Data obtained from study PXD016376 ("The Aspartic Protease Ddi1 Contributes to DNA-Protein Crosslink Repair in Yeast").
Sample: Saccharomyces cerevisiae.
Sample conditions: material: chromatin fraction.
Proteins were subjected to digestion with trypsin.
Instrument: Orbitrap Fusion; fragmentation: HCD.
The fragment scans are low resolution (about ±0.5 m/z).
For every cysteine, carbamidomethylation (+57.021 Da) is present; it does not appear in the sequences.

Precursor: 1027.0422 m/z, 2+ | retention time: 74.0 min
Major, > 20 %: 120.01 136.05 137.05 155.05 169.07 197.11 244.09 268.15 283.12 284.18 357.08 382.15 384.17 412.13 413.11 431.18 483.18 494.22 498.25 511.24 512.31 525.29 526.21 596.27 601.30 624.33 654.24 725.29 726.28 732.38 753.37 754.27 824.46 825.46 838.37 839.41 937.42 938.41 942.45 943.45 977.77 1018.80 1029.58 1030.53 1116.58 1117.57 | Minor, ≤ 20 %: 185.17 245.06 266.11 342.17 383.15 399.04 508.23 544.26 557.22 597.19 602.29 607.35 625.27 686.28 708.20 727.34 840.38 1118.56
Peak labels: Imm-F (120.01), y1-H2O (137.05), y1 (155.05), a2 (169.07), b2 (197.11), y2-H2O (266.11), b3 (268.15), y2 (284.18), b4 (382.15), y3 (431.18), a5 (483.18), b5-NH3 (494.22), b5 (511.24), b5+i (512.31), y4 (544.26), a6 (596.27), y5 (601.30), y5+i (602.29), b6-NH3 (607.35), b6 (624.33), b6+i (625.27), y6 (732.38), b7 (753.37), b8 (824.46), b9 (937.42), y8 (942.45), y8+i (943.45), y18²⁺ (977.77), y9 (1029.58), y9+i (1030.53), y10 (1116.58), y10+i (1117.57)
Top hit: VPANEIEAISSPLMGIFEK(+8.01)
Probability correct: 99%
PTMs: a heavy SILAC label on K19
Precursor mass error: +0.3 ppm
Intensity explained: 58%
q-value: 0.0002
Protein's organism: Saccharomyces cerevisiae
Order not shown by the fragments: P12-L13